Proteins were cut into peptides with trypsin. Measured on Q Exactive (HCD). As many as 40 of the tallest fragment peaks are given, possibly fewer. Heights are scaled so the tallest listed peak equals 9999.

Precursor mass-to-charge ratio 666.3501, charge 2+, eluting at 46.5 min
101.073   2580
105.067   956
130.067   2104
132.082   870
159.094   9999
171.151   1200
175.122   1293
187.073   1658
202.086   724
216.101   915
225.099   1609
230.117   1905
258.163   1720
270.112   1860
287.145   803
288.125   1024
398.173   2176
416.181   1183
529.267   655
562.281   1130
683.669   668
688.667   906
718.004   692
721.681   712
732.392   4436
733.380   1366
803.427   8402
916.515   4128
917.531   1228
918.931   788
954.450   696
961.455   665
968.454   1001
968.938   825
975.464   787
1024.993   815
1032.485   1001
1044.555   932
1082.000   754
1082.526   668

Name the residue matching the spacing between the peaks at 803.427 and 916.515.
Peak-to-peak difference 113.088; matches leucine or isoleucine (L/I), residue mass 113.084.

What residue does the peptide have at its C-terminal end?
It is arginine (R).

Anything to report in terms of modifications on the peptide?
Yes, list carbamidomethylation on C10.

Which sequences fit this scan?
1) DATQIAGLNC(+57.02)LR: confident

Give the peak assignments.
101.073 = imm Q, 175.122 = y_1, 187.073 = b_2, 230.117 = internal TQ, 270.112 = b_3-H2O, 288.125 = b_3, 398.173 = b_4-H2O, 416.181 = b_4, 529.267 = b_5, 562.281 = y_4, 732.392 = y_6, 803.427 = y_7, 916.515 = y_8, 1044.555 = y_9

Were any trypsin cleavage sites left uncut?
Count: 0.

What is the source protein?
Heat shock 70 kDa protein 4 (HSPA4, P34932), residues 158 to 169.

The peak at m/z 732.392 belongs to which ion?
m/z 732.392, ion y_6, the last 6 residues (GLNCLR), charge 1+.